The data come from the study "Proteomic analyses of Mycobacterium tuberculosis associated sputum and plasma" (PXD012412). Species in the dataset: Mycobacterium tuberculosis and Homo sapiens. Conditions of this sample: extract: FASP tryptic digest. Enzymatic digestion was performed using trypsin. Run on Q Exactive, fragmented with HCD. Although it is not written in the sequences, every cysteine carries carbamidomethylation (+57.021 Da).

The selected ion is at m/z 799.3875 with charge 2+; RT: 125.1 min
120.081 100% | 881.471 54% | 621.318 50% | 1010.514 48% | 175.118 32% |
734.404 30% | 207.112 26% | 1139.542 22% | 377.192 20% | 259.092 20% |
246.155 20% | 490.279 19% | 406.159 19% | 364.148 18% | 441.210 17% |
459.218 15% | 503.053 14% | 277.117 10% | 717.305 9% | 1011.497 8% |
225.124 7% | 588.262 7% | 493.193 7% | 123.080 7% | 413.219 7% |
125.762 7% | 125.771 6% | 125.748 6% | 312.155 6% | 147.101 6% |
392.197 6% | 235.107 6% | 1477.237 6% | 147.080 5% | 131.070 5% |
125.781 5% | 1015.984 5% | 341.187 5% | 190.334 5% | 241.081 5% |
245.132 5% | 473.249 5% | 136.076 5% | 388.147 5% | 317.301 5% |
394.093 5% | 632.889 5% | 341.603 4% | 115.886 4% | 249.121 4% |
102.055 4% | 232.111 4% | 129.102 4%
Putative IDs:
1) (pyro)-QLSFEEFIMLMAR [99%]
PTMs: cyclisation to pyroglutamate on the N-terminus
Calculated monoisotopic mass: 1596.7680 Da
Explained intensity: 82%
Backbone bonds with an ion: 11 of 12
Taxon: Homo sapiens
Neutral mass: 1596.760 Da
Residues whose order the peaks leave open: Q1-L2
Peak labels: [(102.055, "imm(E)"), (120.081, "imm(F)"), (175.118, "y1"), (207.112, "b2-H2O"), (225.124, "b2"), (235.107, "int. SF"), (241.081, "int. EE-H2O"), (245.132, "int. IM"), (246.155, "y2"), (249.121, "int. FE-CO"), (259.092, "int. EE"), (277.117, "int. FE"), (312.155, "b3"), (364.148, "int. SFE"), (377.192, "y3"), (388.147, "int. FEE-H2O"), (392.197, "int. FIM"), (406.159, "int. FEE"), (441.210, "b4-H2O"), (459.218, "b4"), (473.249, "y4-NH3"), (490.279, "y4"), (493.193, "int. SFEE"), (588.262, "b5"), (621.318, "y5"), (717.305, "b6"), (734.404, "y6"), (881.471, "y7"), (1010.514, "y8"), (1139.542, "y9")]